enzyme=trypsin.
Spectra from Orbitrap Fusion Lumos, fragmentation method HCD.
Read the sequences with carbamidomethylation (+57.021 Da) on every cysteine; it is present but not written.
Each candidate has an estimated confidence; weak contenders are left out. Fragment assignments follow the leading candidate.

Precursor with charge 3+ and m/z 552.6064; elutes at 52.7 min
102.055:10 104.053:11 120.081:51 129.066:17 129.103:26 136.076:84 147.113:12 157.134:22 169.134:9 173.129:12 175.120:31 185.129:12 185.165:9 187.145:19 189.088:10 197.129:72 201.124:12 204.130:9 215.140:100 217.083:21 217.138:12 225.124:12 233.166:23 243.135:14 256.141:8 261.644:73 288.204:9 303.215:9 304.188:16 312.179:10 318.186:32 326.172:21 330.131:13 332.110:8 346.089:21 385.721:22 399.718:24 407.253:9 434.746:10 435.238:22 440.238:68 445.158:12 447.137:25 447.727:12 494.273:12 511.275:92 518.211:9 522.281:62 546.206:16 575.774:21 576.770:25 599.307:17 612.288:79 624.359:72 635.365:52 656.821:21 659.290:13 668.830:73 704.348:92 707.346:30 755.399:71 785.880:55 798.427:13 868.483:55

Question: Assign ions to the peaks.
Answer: 102.055 [a1] | 104.053 [immonium M] | 175.120 [y1] | 215.140 [a2] | 225.124 [b2-H2O] | 243.135 [b2] | 256.141 [y5(2+)] | 312.179 [y2] | 326.172 [b3-H2O] | 330.131 [internal DDV] | 332.110 [internal TDD] | 346.089 [internal DDD] | 434.746 [y8(2+)] | 440.238 [y4] | 445.158 [internal DDDV] | 447.137 [internal TDDD] | 511.275 [y5] | 599.307 [y11(2+)] | 624.359 [y6] | 656.821 [y12(2+)] | 707.346 [y13(2+)] | 755.399 [y7] | 868.483 [y8]

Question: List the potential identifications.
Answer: EITDDDVLMLAGAHR
Probability correct: 0.99
Likely interfering peptide: RIHDLYALAEEERDFATR (4+, m/z 552.03): 407.253 [b3] | 494.273 [y4] | 522.281 [b4] | 635.365 [b5] | 798.427 [b6]